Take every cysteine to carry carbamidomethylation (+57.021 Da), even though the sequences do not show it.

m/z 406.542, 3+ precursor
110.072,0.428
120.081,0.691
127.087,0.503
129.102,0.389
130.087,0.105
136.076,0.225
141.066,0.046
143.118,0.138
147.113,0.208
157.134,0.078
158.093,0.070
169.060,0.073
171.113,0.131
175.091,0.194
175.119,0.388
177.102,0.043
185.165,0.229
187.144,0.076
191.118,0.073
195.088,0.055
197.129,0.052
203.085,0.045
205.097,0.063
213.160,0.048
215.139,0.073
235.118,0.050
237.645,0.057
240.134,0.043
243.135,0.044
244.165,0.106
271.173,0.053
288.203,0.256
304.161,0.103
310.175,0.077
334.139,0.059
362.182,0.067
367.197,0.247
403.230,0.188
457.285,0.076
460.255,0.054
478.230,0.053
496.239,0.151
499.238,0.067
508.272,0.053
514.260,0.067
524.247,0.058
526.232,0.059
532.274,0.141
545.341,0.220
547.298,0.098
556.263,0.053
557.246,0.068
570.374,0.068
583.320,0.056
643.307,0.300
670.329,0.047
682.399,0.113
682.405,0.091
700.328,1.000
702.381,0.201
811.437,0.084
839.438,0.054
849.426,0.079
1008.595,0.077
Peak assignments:
mz,ion
175.119,y1+
288.203,y2+
545.341,y5+
682.399,y6+
508.272,y9++
203.085,b2+
158.093,y1-NH3+
271.173,y2-NH3+
175.091,a2+
334.139,int. FAD
110.072,imm(H)
120.081,imm(F)
Potential peptides:
1. AMFADHGTVLR (near certain, 98%)
Modified residues: none; Monoisotopic mass: 1216.6023 Da; Intensity explained: 28%; Cleavages seen: 5 of 10; Protein match: Small ribosomal subunit protein cS22 (LOC100825966, A0A0Q3ETT0); Neutral mass: 1216.604 Da; Residues the ladder does not order: A1-M2, F3-D5, G7-V9

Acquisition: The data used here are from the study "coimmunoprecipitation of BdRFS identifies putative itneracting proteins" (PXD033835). Source species: Brachypodium distachyon. Sample details: material: leaf; health: healthy; extract: co-immunoprecipitation eluate, in-gel trypsin digest. The peptides come from proteins digested with trypsin. Instrument of acquisition: Q Exactive HF. The peak lists were processed by MaxQuant, which moves fragments of known charge to their 1+ m/z.